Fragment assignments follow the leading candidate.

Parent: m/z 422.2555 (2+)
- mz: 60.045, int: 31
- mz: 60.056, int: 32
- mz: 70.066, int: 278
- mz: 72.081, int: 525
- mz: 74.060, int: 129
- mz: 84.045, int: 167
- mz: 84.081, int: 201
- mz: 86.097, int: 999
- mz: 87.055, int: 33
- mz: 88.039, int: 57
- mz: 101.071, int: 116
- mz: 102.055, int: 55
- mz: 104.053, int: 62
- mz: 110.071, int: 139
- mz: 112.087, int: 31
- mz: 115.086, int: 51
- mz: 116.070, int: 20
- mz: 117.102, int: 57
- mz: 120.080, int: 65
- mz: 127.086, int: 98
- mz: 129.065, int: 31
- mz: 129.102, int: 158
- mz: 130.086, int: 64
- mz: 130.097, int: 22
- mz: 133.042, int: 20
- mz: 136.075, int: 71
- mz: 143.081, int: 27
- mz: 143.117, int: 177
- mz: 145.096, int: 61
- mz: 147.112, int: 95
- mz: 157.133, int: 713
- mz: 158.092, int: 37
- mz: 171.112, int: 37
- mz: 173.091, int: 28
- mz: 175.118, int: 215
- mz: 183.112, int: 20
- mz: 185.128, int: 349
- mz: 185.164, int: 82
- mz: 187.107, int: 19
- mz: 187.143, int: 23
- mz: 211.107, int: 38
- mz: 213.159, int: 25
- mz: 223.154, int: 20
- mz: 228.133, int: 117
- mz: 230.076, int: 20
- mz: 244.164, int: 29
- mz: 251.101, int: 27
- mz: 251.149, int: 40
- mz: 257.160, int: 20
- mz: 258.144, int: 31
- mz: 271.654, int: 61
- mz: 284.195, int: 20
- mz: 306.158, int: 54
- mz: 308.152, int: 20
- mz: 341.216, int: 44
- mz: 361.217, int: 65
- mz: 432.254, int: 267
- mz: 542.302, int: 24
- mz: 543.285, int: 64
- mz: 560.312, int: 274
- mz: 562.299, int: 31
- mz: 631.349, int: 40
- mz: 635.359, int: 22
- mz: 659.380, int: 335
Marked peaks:
175.118  y1 +R
361.217  y3 +SV
432.254  y4 +A
560.312  y5 +Q
659.380  y6 +V
185.128  b2 +AI
284.195  b3 +V
158.092  y1-NH3
257.160  y2-NH3
542.302  y5-H2O
543.285  y5-NH3
271.654  y5-H2O 2+
157.133  a2
185.164  int IV-CO
187.107  int SV
213.159  int IV
228.133  int VQ
258.144  int ASV
341.216  int IVQ
60.045  imm S
72.081  imm V
84.045  imm Q-NH3
86.097  imm L/I
101.071  imm Q
112.087  imm R-NH3
Sequences that fit:
#1 AIVQASVR: 0.99
Theoretical neutral mass: 842.4974 Da
Bonds covered: 5 of 7
Order not fixed by the main ion series: A1-I2, S6-V7

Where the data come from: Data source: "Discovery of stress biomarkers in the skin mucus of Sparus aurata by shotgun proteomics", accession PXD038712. The sample was obtained from Sparus aurata. Sample conditions: material: skin mucus; treatment: hypoxia. The digest was prepared with trypsin. MS instrument: Q Exactive.